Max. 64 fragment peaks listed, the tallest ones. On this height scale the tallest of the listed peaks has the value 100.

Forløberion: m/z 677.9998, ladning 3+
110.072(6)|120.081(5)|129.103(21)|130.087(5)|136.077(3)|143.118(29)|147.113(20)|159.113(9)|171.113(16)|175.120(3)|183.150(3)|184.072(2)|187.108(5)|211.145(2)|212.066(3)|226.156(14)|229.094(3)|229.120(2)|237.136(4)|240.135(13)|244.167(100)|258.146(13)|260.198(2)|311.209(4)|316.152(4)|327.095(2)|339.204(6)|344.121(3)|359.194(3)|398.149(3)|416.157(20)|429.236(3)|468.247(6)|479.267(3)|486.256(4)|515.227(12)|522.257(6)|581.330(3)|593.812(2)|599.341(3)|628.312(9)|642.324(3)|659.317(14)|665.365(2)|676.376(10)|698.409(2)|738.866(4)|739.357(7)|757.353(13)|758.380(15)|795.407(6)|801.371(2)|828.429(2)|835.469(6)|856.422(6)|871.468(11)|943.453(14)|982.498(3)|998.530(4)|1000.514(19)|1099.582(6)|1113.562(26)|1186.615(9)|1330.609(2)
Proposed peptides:
1. NNDVLSEEITERDEGALK, fairly high, 90%
Modifications: none; Molecular formula: C83H138N24O35; Precursor error: +0.9 ppm; Explained intensity: 18%; Backbone bonds with an ion: 6 of 17; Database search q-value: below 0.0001; Precursor neutral mass: 2030.978 Da; Order not fixed by the main ion series: S6-A16
Fragment ions:
- y1-H2O, 129.103
- y1-NH3, 130.087
- y1, 147.113
- b2-NH3, 212.066
- b2, 229.094
- y2, 260.198
- b3-NH3, 327.095
- b3, 344.121
- y13^2, 738.866
- y14^2, 795.407
- b17^2, 943.453
- y9-H2O, 1000.514

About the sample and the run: The protein sample was treated with trypsin for digestion. MS/MS fragmentation: HCD.